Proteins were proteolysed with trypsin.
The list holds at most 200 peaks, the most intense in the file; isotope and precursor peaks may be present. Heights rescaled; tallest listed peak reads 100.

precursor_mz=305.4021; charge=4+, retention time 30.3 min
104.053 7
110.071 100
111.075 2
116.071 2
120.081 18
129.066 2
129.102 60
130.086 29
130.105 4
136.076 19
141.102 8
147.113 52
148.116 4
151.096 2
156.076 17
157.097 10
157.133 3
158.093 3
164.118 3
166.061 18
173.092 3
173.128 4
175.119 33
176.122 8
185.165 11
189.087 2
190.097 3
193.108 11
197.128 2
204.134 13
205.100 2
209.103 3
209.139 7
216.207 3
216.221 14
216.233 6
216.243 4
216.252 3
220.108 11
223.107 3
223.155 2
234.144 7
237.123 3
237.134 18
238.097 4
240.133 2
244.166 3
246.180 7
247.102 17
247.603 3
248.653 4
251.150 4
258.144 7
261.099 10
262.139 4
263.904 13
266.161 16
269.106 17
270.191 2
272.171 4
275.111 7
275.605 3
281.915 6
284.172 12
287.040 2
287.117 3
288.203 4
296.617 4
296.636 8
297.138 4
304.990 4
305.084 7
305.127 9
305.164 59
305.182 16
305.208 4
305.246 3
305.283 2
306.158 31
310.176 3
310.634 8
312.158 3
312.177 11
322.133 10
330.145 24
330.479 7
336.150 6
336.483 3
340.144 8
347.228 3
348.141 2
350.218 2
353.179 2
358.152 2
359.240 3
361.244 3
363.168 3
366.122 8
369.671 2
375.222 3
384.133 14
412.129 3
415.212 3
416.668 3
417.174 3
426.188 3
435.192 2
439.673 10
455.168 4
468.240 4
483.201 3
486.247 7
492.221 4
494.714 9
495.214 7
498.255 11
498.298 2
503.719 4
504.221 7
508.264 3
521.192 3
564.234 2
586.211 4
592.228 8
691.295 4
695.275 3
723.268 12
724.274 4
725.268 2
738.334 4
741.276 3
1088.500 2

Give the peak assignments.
[(147.113, "y1"), (284.172, "y2"), (415.212, "y3"), (486.247, "y4"), (312.158, "y5++"), (738.334, "y6"), (369.671, "y6++"), (435.192, "y7++"), (503.719, "y8++"), (336.150, "y8+++"), (350.218, "b3"), (129.102, "y1-H2O"), (130.086, "y1-NH3"), (266.161, "y2-H2O"), (468.240, "y4-H2O"), (426.188, "y7-H2O++"), (494.714, "y8-H2O++"), (185.165, "a2"), (340.144, "internal-HAM"), (384.133, "internal-HMD"), (455.168, "internal-MDHA"), (483.201, "internal-VHMD"), (521.192, "internal-HMDH"), (104.053, "Imm-M"), (110.071, "Imm-H"), (111.075, "Imm-H 13C"), (130.105, "y1-H2O 13C"), (148.116, "y1 13C"), (336.483, "y8+++ 13C"), (495.214, "y8-H2O++ 13C")]

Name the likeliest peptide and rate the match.
LVHMDHAMHK
Probability: 0.99